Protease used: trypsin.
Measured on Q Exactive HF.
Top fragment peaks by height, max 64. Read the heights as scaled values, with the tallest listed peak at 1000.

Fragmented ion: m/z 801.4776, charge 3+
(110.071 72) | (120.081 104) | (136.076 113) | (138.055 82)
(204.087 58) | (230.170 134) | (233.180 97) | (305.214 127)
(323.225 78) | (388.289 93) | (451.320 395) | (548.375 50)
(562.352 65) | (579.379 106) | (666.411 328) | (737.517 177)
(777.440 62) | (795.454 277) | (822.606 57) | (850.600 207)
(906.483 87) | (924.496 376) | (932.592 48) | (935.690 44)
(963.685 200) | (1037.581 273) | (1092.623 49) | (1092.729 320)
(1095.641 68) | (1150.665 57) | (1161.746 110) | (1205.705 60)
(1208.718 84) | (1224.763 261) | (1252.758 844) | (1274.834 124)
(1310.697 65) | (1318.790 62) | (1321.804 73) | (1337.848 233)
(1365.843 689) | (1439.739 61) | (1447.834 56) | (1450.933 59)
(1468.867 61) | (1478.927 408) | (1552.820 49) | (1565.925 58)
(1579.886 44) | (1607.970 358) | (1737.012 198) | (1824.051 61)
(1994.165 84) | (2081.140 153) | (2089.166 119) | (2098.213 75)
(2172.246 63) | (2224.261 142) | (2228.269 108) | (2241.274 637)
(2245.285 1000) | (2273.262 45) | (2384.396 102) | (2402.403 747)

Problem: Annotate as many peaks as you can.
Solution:
451.320: y1 +K[TMTpro]
579.379: y2 +Q
666.411: y3 +S
795.454: y4 +E
924.496: y5 +E
1037.581: y6 +I
1150.665: y7 +I
1310.697: y8 +C[Carbamidomethyl]
1439.739: y9 +E
1552.820: y10 +I
737.517: b1 +[TMTpro]-K[TMTpro]
850.600: b2 +I
963.685: b3 +I
1092.729: b4 +E
1252.758: b5 +C[Carbamidomethyl]
1365.843: b6 +I
1478.927: b7 +I
1607.970: b8 +E
1737.012: b9 +E
1824.051: b10 +S
562.352: y2-NH3
777.440: y4-H2O
906.483: y5-H2O
822.606: a2
935.690: a3
1224.763: a5
1337.848: a6
1450.933: a7
2402.403: parent
305.214: intact tag

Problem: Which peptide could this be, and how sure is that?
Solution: [TMTpro]-K[TMTpro]IIEC[Carbamidomethyl]IIEESQK[TMTpro]
Confidence: near certain, 99%